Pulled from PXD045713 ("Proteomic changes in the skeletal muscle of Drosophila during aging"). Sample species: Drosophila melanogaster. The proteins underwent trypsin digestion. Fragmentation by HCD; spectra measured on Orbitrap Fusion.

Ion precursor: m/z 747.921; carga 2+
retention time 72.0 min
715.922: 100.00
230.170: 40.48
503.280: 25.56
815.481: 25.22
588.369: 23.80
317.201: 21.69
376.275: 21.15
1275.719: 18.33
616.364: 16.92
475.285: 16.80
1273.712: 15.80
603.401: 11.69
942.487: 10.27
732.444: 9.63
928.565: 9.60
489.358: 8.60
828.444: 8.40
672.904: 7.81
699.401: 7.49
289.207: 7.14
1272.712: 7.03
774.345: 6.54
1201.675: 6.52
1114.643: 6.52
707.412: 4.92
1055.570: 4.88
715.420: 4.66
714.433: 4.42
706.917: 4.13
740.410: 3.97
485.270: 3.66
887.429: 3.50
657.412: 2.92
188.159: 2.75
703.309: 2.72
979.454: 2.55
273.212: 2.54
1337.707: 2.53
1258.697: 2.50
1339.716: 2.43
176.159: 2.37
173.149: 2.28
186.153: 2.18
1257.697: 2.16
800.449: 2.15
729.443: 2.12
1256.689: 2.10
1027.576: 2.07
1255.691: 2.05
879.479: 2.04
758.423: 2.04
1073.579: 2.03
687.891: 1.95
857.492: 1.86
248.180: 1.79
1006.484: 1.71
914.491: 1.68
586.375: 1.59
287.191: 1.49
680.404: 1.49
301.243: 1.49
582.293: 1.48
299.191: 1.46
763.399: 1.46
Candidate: (+229.16)-SWIM(+15.99)ENLK(+229.16)
Confidence in the match: 99%
PTMs: a TMT 6/10/11-plex tag on the N-terminus, oxidation on M4 and a TMT 6/10/11-plex tag on K8
Backbone bonds with an ion: 7 of 7
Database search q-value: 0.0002
Protein's organism: Drosophila melanogaster
Stretches of unproven order: none
Peaks accounted for:
715.922: prec-CH4SO++
230.170: cleaved tag
503.280: b2
815.481: y5-CH4SO
588.369: a3
317.201: b1
376.275: y1
616.364: b3
475.285: a2
603.401: y3
942.487: b6-CH4SO
732.444: y4
928.565: y6-CH4SO
489.358: y2
828.444: b5-CH4SO
699.401: b4-CH4SO
289.207: a1
1114.643: y7-CH4SO
1055.570: b7-CH4SO
715.420: y4-NH3
714.433: y4-H2O
485.270: b2-H2O
879.479: y5
1006.484: b6
586.375: y3-NH3
763.399: b4